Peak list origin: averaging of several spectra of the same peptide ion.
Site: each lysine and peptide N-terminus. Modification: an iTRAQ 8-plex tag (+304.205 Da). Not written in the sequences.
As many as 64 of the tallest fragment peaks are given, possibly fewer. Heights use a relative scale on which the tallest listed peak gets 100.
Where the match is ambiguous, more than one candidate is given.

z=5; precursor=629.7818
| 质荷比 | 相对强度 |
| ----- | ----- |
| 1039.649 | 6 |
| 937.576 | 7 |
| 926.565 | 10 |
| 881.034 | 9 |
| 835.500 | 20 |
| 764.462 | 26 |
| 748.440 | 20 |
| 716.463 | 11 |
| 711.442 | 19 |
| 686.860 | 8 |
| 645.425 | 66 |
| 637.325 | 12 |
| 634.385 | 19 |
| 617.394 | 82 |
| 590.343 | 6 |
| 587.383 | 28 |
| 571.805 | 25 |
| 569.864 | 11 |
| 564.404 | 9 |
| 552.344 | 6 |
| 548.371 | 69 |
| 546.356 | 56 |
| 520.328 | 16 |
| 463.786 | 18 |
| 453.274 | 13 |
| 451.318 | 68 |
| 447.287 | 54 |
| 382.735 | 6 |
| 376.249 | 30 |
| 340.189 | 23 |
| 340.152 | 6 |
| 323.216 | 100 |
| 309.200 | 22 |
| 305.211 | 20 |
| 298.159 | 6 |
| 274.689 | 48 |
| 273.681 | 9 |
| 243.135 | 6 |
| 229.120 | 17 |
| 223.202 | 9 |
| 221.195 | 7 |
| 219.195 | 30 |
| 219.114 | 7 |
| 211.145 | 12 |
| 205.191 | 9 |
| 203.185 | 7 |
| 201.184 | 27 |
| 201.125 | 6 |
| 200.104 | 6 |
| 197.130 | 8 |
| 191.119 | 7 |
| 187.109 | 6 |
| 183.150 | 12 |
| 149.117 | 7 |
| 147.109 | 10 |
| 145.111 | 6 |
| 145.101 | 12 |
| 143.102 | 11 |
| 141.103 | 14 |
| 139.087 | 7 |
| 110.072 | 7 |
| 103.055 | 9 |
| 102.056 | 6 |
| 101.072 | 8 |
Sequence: AAVAFAPGKPLEIVEIDVAPPK
Conf.: 0.99
Formula: C126[13C]21H242N33[15N]3O38
Calculated mass: 3143.8726 Da
Explained intensity: 69%
From protein: S-(hydroxymethyl)glutathione dehydrogenase (frmA, P25437)
Order not shown by the fragments: P7-K9, P10-E12, V14-V18
Interpreted peaks: 102.056 Imm-E; 183.150 int. PL-CO; 191.119 int. AF-CO; 201.125 int. VE-CO; 211.145 int. PL; 219.114 int. AF; 229.120 int. VE; 243.135 int. LE; 274.689 y2 2+; 305.211 cleaved tag; 323.216 y3 2+; 340.189 int. PLE; 376.249 b1; 447.287 b2; 451.318 y1; 453.274 int. PLEI; 546.356 b3; 548.371 y2; 552.344 int. PLEIV; 587.383 int. PGK; 617.394 b4; 645.425 y3; 711.442 b9 2+; 716.463 y4; 748.440 y11-H2O 2+; 764.462 b5; 835.500 b6; 881.034 b12 2+; 926.565 int. PGKPLE; 937.576 b13 2+

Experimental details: The specimen is from Escherichia coli. The fragments were produced by HCD.